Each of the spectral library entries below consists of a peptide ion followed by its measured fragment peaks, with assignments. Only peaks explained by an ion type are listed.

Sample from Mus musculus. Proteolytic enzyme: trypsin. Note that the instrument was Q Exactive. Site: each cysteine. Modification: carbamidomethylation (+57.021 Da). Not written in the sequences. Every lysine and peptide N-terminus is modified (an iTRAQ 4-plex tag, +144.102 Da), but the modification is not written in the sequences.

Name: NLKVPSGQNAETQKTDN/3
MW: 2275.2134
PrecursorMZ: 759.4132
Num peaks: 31
101.071 28 immonium Q
102.055 16 immonium E
145.109 73 cleaved tag
157.098 7 internal-PS-CO
158.093 8 internal-GQ-CO
167.082 15 internal-PS-H2O
185.093 16 internal-PS
186.088 15 internal-GQ
259.153 28 b1+
322.720 52 b3++
370.172 13 internal-PSGQ
372.255 59 b4++
464.297 15 b6++
484.215 21 internal-PSGQN
489.280 15 internal-KTD
556.837 54 b8++
604.307 17 y4-NH3+
605.346 21 b9-NH3++
613.860 64 b9++
616.439 16 a3+
621.333 32 y4+
644.434 100 b3+
649.379 7 b10++
715.509 13 a4+
732.365 8 y5-NH3+
743.503 86 b4+
833.413 19 y6-NH3+
850.439 28 y6+
962.457 20 y7-NH3+
979.481 13 y7+
1050.522 14 y8+
Confidence in the match: 99%